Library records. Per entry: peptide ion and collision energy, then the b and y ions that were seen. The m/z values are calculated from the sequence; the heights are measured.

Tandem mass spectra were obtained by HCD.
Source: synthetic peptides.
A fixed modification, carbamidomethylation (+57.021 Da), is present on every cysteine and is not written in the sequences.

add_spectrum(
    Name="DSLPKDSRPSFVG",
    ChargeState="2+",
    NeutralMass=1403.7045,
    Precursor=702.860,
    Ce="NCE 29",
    moz=np.array([175.108, 203.066, 316.150, 496.762, 506.261, 545.288, 601.830, 615.809, 645.346, 656.325, 662.362, 665.344, 749.394, 864.421, 899.458, 992.516, 1089.569]),
    RelativeIntensity=np.array([1, 7, 2, 4, 3, 100, 12, 5, 17, 6, 1, 9, 14, 14, 3, 6, 42]),
    ann=["y2", "b2", "b3", "y9^2", "y5", "y10^2", "y11^2", "b11^2", "y12^2", "b6", "y6", "b12^2", "y7", "y8", "b8", "y9", "y10"]
)

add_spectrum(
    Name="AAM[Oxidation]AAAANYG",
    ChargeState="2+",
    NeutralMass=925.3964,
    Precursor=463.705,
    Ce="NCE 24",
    moz=np.array([143.081, 239.103, 290.117, 353.146, 361.154, 432.191, 495.220, 503.228, 574.265, 688.308]),
    RelativeIntensity=np.array([9, 93, 33, 9, 37, 60, 7, 84, 65, 100]),
    ann=["b2", "y2", "b3", "y3", "b4", "b5", "y5", "b6", "b7", "b8"]
)

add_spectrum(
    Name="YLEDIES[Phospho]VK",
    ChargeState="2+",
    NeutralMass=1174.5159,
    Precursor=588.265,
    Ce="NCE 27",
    moz=np.array([246.181, 277.155, 406.197, 413.180, 506.734, 521.224, 542.222, 634.308, 655.306, 770.333, 899.376, 1012.460]),
    RelativeIntensity=np.array([9, 77, 12, 10, 5, 11, 8, 3, 22, 38, 100, 32]),
    ann=["y2", "b2", "b3", "y3", "y8^2", "b4", "y4", "b5", "y5", "y6", "y7", "y8"]
)